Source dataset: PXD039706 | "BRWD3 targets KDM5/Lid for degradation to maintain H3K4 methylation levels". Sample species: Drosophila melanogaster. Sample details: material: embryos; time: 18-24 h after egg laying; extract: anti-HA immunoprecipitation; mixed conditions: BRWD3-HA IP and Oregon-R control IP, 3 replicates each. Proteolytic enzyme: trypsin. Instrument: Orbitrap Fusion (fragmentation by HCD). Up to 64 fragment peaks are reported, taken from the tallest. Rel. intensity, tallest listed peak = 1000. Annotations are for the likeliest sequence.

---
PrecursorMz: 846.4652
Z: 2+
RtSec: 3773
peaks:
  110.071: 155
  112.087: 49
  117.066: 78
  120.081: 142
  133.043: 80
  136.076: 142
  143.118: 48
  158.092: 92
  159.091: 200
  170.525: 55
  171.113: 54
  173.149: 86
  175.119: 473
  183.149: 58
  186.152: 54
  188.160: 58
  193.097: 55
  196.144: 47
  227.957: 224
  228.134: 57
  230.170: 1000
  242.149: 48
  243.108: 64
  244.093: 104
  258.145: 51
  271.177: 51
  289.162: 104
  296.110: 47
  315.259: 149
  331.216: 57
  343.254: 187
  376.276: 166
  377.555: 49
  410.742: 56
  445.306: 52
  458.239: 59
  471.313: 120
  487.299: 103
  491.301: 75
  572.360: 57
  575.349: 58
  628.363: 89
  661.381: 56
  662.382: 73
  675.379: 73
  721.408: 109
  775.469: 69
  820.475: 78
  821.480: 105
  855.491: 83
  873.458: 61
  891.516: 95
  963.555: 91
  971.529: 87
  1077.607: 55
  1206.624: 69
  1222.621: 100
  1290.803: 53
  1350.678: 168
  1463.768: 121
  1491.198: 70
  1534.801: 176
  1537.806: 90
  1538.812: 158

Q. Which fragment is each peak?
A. 175.119 (y1), 487.299 (y4), 971.529 (y9), 343.254 (b1), 471.313 (b2), 721.408 (b4), 820.475 (b5), 891.516 (b6), 158.092 (y1-NH3), 271.177 (y2-NH3), 315.259 (a1), 242.149 (VAA internal), 112.087 (immonium R-NH3), 136.076 (immonium Y), 230.170 (tag ion)

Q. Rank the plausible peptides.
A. [TMT6plex]-LQSYVAANEAQLR
Confidence in the match: 0.99